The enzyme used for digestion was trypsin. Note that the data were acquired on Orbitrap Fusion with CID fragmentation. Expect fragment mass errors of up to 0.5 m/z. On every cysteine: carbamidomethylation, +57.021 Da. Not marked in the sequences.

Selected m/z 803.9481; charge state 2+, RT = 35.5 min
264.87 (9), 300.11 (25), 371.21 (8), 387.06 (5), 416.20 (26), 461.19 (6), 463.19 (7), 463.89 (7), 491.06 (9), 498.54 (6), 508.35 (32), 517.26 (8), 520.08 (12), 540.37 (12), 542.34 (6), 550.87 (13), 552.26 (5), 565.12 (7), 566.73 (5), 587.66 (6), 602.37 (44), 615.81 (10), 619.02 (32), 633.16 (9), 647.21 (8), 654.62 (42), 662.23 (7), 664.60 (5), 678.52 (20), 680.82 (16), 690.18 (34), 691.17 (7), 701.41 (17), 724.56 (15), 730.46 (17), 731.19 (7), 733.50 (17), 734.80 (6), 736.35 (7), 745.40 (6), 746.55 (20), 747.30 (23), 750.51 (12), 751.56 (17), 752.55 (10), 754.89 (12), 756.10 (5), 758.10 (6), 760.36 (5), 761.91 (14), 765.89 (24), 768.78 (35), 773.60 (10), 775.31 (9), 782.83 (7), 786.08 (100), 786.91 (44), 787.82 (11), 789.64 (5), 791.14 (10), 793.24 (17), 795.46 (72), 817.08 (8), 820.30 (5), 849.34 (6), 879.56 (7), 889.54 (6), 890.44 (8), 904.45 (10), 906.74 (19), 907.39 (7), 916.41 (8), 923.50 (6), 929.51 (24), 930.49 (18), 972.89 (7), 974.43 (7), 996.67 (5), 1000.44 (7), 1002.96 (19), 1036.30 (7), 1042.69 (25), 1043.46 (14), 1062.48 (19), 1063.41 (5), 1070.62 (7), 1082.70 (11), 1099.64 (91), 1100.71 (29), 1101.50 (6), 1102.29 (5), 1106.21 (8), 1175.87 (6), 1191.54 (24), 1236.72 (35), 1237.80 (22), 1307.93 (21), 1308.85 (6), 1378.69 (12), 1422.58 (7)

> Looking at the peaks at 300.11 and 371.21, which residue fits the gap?
The spacing comes out at 71.10. That corresponds to alanine (A), residue mass 71.04.

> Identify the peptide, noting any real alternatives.
NNAAHGIEVVGEKLR, probability 0.99

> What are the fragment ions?
b3 300.11, b4 371.21, y3 416.20, b5 508.35, b6 565.12, y5 602.37, y11^2+ 619.02, y12^2+ 654.62, y13^2+ 690.18, y6 701.41, b9-NH3 889.54, y8 929.51, y8 isotope 930.49, y9 1042.69, b11 1062.48, b11 isotope 1063.41, y10 1099.64, y10 isotope 1100.71, b12 1191.54, y11 1236.72, y11 isotope 1237.80, y13 1378.69

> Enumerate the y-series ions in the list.
y3, y5, y6, y8, y9, y10, y11, y12 and y13.

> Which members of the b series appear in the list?
b3, b4, b5, b6, b11 and b12.